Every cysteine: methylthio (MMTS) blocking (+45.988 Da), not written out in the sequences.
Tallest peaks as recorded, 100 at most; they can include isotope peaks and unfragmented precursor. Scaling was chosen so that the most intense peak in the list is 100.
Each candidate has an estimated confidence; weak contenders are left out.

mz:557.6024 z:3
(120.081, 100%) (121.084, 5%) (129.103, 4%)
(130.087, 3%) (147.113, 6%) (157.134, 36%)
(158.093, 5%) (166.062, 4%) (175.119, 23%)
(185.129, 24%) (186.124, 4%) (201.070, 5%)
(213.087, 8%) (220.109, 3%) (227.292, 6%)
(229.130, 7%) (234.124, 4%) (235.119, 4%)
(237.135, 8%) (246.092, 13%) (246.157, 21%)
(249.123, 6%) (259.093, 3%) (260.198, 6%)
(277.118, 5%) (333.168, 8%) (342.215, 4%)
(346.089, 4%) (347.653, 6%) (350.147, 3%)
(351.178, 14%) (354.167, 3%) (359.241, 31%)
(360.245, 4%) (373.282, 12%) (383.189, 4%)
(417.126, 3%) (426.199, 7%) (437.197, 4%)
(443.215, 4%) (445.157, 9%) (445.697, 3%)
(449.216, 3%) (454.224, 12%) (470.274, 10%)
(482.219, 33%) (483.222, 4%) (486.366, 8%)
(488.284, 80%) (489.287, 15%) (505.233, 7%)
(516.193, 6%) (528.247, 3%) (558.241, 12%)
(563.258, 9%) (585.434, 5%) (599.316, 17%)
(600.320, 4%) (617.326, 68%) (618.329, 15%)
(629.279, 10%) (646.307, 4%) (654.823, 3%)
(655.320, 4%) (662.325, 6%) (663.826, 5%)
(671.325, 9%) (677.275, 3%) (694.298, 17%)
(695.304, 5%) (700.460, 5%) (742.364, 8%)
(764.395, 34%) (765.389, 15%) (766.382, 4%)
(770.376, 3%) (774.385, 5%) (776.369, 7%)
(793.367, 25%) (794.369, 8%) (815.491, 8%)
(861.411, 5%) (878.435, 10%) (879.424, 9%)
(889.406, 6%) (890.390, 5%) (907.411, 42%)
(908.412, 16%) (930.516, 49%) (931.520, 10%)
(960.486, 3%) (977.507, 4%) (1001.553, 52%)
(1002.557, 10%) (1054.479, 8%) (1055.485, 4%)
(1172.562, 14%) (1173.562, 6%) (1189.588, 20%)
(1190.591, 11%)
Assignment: MNVHPDVNFEELAR
P(correct): 99%
Theoretical neutral mass: 1669.7882 Da
Error: -1.7 ppm
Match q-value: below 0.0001
Ions assigned: 120.081 [F immonium]; 121.084 [F immonium 13C]; 157.134 [LA-CO internal]; 158.093 [y1-NH3+]; 175.119 [y1+]; 185.129 [LA internal]; 213.087 [PD internal]; 229.130 [y2-NH3+]; 235.119 [HP internal]; 237.135 [VH internal]; 246.092 [b2+]; 246.157 [y2+]; 249.123 [FE-CO internal]; 259.093 [EE internal]; 277.118 [FE internal]; 342.215 [y3-NH3+]; 347.653 [b6++]; 350.147 [HPD internal]; 351.178 [NVH internal]; 359.241 [y3+]; 360.245 [y3+ 13C]; 426.199 [PDVN internal]; 443.215 [EELA internal]; 445.697 [b8-NH3++]; 449.216 [VHPD internal]; 454.224 [a4+]; 470.274 [y4-H2O+]; 482.219 [b4+]; 483.222 [b4+ 13C]; 488.284 [y4+]; 489.287 [y4+ 13C]; 599.316 [y5-H2O+]; 600.320 [y5-H2O+ 13C]; 617.326 [y5+]; 618.329 [y5+ 13C]; 654.823 [y11-H2O++]; 655.320 [y11-NH3++]; 663.826 [y11++]; 677.275 [b6-NH3+]; 694.298 [b6+]; 695.304 [b6+ 13C]; 764.395 [y6+]; 770.376 [y13++]; 793.367 [b7+]; 794.369 [b7+ 13C]; 861.411 [y7-NH3+]; 878.435 [y7+]; 889.406 [b8-H2O+]; 890.390 [b8-NH3+]; 907.411 [b8+]; 908.412 [b8+ 13C]; 960.486 [y8-NH3+]; 977.507 [y8+]; 1054.479 [b9+]; 1055.485 [b9+ 13C]; 1172.562 [y10-NH3+]; 1173.562 [y10-NH3+ 13C]; 1189.588 [y10+]; 1190.591 [y10+ 13C]

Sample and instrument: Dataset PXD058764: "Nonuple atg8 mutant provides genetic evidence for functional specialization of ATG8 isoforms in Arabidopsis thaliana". Biological source: Arabidopsis thaliana. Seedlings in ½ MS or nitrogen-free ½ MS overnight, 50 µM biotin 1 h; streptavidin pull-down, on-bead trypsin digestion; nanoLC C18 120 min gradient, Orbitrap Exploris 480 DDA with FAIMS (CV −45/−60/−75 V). Experimental condition: strain: Col-0; material: seedlings, 7-day-old; extract: streptavidin pull-down of biotinylated proteins, on-bead trypsin digest. Proteins were digested with trypsin. Peptides were fragmented with HCD and the spectra were recorded on Orbitrap Exploris 480.